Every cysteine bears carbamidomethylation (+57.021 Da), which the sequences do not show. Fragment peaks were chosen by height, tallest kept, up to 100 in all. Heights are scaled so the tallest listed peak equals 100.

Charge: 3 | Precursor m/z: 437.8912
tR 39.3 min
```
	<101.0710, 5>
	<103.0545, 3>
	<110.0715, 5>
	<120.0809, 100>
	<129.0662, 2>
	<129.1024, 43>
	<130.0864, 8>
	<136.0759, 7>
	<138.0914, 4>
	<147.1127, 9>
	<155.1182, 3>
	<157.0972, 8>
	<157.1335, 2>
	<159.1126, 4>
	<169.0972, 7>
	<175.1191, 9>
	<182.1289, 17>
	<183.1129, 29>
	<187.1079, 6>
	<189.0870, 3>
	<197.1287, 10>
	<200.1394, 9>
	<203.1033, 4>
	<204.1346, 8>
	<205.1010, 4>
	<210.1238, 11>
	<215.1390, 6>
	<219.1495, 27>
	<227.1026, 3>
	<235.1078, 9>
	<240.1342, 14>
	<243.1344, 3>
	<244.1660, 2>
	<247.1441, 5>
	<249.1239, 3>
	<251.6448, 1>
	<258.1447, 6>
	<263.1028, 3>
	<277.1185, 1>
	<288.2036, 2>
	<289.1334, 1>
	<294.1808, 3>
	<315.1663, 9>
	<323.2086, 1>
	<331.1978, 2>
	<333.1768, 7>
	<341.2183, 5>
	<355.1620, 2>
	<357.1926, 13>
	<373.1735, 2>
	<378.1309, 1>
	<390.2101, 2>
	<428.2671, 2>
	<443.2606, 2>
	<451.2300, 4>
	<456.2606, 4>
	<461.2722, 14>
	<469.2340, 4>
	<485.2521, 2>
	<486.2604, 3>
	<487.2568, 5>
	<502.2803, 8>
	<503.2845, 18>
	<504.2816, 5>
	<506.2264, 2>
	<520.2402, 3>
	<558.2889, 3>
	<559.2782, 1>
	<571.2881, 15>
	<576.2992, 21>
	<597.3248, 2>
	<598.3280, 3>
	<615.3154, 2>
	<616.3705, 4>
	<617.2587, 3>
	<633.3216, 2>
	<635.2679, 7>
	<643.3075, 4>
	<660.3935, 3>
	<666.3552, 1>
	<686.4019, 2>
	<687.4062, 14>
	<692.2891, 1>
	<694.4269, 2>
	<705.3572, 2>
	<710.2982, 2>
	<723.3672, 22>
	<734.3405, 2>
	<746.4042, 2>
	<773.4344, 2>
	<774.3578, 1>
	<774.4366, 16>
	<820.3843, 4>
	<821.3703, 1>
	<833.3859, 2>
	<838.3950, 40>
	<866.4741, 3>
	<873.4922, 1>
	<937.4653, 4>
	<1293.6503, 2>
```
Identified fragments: Imm-F at 120.08 | y1-H2O at 129.10 | y7 at 838.40 | int VF-CO at 219.15 | y6 at 723.37 | y5 at 576.30 | b5-H2O at 571.29 | y4 at 461.27 | b3-H2O at 357.19 | b2-H2O at 210.12 | int DF-CO at 235.11 | a2 at 200.14 | y1 at 147.11 | y3-H2O at 315.17 | y1-NH3 at 130.09 | y2 at 204.13 | y3 at 333.18 | y2-NH3 at 187.11 | int VF at 247.14 | a1 at 101.07 | b4-H2O at 456.26 | y7-H2O at 820.38 | y8 at 937.47 | y8++ at 469.23 | y5-H2O at 558.29 | int FDKE at 520.24 | int DF at 263.10 | y4-H2O at 443.26 | y6-H2O at 705.36 | b7-H2O at 833.39 | int DFDK at 506.23 | int DKE at 373.17 | int DKE-H2O at 355.16 | y5-NH3 at 559.28 | int DFD at 378.13 | y7-NH3 at 821.37
Peptide call: QVFVDFDKEGK
Match confidence: high, 99%
PTMs: none
Calculated monoisotopic mass: 1310.6507 Da
Matched intensity: 58%
Bonds covered: 8 of 10
From protein: PQQ-binding-like beta-propeller repeat protein (FUT82_05460, A0A0B7GUK1)
Order not fixed by the main ion series: Q1-F3
Further peaks fit a co-eluting peptide: VSALPVMR/2 at m/z 436.76, with y1 at 175.12 | b3 at 258.14 | y4 at 502.28 | y6 at 686.40 | y7 at 773.43

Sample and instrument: The sample: organism: Treponema phagedenis; material: cell pellet. Protease used: trypsin. The instrument in this experiment was Q Exactive.